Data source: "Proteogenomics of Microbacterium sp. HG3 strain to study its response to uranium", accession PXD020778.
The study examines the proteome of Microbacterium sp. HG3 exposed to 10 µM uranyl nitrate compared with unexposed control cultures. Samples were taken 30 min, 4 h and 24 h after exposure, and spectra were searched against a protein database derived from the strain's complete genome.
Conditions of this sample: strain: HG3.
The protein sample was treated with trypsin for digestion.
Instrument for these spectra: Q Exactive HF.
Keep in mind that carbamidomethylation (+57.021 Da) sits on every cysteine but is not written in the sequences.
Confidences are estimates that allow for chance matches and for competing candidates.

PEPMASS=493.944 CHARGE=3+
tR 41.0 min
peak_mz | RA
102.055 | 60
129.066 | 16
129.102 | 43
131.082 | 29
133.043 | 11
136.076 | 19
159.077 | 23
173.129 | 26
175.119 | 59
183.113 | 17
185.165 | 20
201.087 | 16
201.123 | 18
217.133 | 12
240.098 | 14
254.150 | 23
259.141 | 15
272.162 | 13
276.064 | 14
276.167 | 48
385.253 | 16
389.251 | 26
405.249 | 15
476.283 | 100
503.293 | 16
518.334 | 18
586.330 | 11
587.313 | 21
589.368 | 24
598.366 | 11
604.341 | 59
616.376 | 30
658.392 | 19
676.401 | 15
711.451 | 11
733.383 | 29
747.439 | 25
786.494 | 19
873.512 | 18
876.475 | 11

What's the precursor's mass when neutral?
Computed: 1478.810 Da. Method: (m/z − 1.00728) × 3.

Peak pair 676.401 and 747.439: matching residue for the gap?
The difference is 71.038, which corresponds to alanine (A), residue mass 71.037.

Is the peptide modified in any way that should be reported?
No modifications to list.

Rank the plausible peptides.
KYILASAEQSLTR [85%]; or KYLLASAEQSLTR [10%]

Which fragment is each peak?
102.055 immonium E | 131.082 int. AS-CO | 136.076 immonium Y | 159.077 int. AS | 173.129 int. SL-CO | 175.119 y1 | 183.113 int. SL-H2O | 201.087 int. AE | 201.123 int. SL | 254.150 int. LAS-H2O | 259.141 y2-NH3 | 272.162 int. LAS | 276.167 y2 | 389.251 y3 | 405.249 b3 | 476.283 y4 | 518.334 b4 | 586.330 y5-H2O | 587.313 y5-NH3 | 589.368 b5 | 604.341 y5 | 658.392 b6-H2O | 676.401 b6 | 733.383 y6 | 747.439 b7 | 876.475 b8